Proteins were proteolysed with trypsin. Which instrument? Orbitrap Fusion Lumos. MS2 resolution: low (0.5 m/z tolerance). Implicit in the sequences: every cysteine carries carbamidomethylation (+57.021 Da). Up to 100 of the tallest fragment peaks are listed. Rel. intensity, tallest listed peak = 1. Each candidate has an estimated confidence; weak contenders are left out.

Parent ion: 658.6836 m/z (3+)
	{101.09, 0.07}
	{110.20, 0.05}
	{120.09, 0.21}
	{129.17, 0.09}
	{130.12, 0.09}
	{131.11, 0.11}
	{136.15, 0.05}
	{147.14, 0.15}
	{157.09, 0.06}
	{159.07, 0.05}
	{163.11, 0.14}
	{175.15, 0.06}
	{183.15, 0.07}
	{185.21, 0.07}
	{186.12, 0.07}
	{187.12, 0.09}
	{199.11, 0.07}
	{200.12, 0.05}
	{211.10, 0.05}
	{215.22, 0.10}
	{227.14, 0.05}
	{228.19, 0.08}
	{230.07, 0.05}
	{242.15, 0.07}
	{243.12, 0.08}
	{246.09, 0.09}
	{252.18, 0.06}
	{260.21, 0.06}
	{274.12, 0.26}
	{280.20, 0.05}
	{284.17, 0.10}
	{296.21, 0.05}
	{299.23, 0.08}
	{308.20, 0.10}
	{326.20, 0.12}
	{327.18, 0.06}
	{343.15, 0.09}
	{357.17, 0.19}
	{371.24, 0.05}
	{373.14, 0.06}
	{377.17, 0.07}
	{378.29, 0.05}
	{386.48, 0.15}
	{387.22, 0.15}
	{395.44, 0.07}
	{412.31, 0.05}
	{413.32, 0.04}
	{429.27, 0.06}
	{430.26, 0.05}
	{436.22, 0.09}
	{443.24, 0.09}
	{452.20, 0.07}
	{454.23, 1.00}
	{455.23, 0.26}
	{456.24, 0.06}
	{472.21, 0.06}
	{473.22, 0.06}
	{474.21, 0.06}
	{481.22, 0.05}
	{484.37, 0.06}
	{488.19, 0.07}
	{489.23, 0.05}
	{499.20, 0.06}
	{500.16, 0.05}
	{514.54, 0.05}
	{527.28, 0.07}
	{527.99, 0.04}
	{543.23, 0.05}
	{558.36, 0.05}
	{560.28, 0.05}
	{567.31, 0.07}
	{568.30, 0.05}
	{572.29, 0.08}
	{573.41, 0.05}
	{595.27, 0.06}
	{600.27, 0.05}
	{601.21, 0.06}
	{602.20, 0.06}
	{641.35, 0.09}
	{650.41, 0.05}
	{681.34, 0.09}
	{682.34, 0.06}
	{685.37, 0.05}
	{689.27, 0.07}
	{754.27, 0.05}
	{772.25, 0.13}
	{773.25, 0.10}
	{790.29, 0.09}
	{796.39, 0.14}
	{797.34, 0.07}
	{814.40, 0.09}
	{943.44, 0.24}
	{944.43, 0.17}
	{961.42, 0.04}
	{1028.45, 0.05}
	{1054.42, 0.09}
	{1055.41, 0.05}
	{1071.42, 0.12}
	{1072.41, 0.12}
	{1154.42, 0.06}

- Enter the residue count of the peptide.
  It contains 17 residues.

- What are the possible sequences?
  LCLSSQTLQFDNLPPLK
Probability: 99%
Lower-ranked matches: none close

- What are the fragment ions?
  imm. F = 120.09, y1 = 147.14, y2-H2O = 242.15, y2-NH3 = 243.12, a2 = 246.09, y2 = 260.21, b2 = 274.12, y5++ = 284.17, y3 = 357.17, b3 = 387.22, y4-H2O = 436.22, b8-H2O++ = 443.24, b8++ = 452.20, y4 = 454.23, y4 13C = 455.23, y8++ = 472.21, b4 = 474.21, b5-H2O = 543.23, y5 = 567.31, y6 = 681.34, b6 = 689.27, b7-H2O = 772.25, b7 = 790.29, y7 = 796.39, y7 13C = 797.34, y8 = 943.44, y8 13C = 944.43, y9 = 1071.42

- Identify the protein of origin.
  Uncharacterized protein (SPN3US_0201, G5DEU4), residues 71 to 87.

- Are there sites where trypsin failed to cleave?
  It has none.

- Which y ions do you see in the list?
  y1, y2, y3, y4, y5, y6, y7, y8 and y9.

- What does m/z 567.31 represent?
  m/z 567.31 is y5: the last 5 residues (LPPLK), charge 1+.